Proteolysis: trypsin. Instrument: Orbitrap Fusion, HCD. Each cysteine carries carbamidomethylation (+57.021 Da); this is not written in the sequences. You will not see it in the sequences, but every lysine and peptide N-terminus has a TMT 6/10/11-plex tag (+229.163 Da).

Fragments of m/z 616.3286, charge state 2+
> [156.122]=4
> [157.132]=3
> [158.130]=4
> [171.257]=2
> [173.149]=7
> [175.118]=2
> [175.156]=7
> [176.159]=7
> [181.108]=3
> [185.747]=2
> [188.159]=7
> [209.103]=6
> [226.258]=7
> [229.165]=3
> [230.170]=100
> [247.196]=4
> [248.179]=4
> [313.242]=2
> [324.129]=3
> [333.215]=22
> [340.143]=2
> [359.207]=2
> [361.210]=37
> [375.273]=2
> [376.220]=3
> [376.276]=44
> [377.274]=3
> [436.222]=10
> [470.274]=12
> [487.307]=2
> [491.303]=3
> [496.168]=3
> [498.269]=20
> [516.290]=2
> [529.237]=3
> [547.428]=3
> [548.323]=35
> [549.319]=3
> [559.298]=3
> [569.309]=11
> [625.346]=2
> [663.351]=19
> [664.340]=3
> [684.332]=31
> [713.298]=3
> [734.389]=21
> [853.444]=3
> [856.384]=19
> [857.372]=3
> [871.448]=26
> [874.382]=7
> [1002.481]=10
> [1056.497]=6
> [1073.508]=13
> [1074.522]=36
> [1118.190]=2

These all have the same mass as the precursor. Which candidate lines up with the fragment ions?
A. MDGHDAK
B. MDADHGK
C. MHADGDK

Select C (MHADGDK).

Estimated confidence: 99%
Peak identities: y1+ (376.276); y2+ (491.303); y3+ (548.323); y4+ (663.351); y5+ (734.389); y6+ (871.448); y6++ (436.222); b1+ (361.210); b2+ (498.269); b3+ (569.309); b4+ (684.332); b6+ (856.384); y6-H2O+ (853.444); a1+ (333.215); a2+ (470.274); internal HA-CO (181.108); internal HA (209.103); internal HAD (324.129); intact tag (230.170)